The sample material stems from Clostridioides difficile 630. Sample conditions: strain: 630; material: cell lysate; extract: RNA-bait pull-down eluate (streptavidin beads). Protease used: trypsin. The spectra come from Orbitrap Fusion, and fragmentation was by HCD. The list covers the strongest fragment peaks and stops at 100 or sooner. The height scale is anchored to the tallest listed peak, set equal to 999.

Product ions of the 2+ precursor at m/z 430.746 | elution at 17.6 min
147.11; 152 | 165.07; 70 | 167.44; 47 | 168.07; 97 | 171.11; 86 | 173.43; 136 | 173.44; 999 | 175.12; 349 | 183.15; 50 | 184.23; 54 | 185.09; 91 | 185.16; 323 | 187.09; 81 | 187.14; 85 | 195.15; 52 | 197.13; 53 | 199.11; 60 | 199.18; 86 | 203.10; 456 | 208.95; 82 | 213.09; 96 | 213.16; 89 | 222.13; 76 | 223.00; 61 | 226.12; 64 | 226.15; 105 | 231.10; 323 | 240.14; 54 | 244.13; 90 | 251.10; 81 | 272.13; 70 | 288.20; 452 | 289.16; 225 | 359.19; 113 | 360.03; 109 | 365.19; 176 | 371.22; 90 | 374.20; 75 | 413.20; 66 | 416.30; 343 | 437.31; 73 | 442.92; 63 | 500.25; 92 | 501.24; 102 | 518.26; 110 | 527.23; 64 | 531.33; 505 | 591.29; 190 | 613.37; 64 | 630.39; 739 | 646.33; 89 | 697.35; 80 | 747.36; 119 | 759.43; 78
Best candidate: TEVDKLR [firm, 99%]
Elemental formula: C36H65N11O13
Share of listed intensity explained: 41%
Bonds covered: 6 of 6
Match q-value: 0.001
From protein: Flagellar M-ring protein (fliF, Q18CY4)
Stretches of unproven order: none
Peak identities: 175.12: y1; 203.10: a2; 213.09: b2-H2O; 231.10: b2; 244.13: int. DK; 288.20: y2; 371.22: y6-H2O++; 416.30: y3; 531.33: y4; 630.39: y5; 759.43: y6